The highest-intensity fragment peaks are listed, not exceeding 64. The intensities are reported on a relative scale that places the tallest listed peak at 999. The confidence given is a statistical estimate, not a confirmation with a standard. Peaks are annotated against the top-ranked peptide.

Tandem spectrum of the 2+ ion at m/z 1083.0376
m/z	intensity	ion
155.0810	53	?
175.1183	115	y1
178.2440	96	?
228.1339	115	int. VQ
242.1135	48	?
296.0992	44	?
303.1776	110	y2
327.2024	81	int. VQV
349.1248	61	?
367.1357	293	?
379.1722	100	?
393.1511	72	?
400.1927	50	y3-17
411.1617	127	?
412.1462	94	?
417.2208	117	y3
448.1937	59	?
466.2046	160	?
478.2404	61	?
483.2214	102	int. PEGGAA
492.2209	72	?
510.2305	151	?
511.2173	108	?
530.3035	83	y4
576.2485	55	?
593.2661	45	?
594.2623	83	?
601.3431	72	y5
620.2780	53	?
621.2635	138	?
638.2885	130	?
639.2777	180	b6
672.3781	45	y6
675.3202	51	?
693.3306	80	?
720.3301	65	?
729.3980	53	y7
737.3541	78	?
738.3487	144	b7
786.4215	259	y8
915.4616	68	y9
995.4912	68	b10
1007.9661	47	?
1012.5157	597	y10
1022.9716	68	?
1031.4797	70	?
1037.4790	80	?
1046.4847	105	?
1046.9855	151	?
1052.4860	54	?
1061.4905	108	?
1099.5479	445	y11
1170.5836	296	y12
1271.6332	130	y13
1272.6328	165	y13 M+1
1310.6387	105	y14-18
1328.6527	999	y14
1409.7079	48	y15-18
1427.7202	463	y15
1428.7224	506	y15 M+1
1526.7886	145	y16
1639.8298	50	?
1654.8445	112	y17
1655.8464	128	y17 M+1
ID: [Carbamyl]-SGSHVQVVGTASPEGGAALNQR, high, 85%
Modifications: carbamylation on the N-terminus; Precursor error: -0.7 ppm; Share of listed intensity explained: 65%; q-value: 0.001; Order not fixed by the main ion series: S1-V5

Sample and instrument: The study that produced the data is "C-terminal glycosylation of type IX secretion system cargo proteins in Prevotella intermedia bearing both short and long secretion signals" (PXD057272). The sample was obtained from Prevotella intermedia ATCC 25611 = DSM 20706. Conditions of this sample: strain: ATCC 25611; medium: brain-heart infusion and tryptic soy broth with hemin, vitamin K and cysteine; time: 24 h growth. Proteins were proteolysed with trypsin. Acquisition was done on Orbitrap Fusion Lumos.